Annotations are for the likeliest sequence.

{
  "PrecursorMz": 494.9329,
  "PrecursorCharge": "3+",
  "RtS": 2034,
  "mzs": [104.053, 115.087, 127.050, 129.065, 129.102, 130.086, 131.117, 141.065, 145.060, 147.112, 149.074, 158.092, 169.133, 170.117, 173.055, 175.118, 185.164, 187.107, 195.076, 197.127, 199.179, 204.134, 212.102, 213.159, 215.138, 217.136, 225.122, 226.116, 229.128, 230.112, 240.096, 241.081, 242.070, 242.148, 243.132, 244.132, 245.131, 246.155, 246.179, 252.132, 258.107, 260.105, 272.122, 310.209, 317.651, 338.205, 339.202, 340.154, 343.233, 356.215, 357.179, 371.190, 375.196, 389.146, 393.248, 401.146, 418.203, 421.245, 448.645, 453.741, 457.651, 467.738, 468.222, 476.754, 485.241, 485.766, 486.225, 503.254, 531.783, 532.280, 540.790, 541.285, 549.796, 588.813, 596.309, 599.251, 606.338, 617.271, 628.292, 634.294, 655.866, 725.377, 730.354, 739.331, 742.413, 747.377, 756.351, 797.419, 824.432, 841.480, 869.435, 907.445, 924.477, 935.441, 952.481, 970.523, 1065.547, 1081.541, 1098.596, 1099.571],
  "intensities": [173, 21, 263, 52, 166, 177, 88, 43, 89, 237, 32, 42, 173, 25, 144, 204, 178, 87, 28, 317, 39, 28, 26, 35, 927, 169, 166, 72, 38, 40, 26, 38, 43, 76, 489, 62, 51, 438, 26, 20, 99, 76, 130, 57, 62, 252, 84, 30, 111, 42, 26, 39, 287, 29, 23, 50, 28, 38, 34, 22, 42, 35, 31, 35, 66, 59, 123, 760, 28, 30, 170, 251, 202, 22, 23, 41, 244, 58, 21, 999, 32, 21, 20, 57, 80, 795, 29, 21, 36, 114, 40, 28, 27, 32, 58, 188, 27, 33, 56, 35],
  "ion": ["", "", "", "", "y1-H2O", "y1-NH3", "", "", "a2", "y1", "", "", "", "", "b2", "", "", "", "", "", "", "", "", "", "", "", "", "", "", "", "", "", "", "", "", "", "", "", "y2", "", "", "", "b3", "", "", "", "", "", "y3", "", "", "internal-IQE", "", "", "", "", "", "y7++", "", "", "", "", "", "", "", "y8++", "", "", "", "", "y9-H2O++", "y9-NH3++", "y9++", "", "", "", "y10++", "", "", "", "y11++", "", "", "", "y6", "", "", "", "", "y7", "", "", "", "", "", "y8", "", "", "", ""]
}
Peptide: GDVIQEVNREPVK
Confidence in the match: 0.99
Could also be: none found
Molecular formula: C63H107N19O22
Calculated monoisotopic mass: 1481.7838 Da
Bonds covered: 9 of 12
Protein: Putative periplasmic serine endoprotease DegP-like (htrA, A0A0K2GGK4)
Residues whose order the peaks leave open: G1-D2, N8-E10
Likely co-fragmented peptide: ELLMQEAR (2+), giving 175.118 y1; 243.132 b2; 246.155 y2; 356.215 b3; 375.196 y3; 503.254 y4; 634.294 y5; 747.377 y6

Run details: Organism: Nitrospira moscoviensis. Sample conditions: run type: fraction series; strain: M-1; genome: NZ_CP011801.1; material: cells; medium: NOB mineral salts medium with nitrite; setting: membrane bioreactor, steady state; extract: soluble protein fraction, high pH reversed-phase fractionated; fraction: high pH fraction 2. The protease here was trypsin. Run on Q Exactive.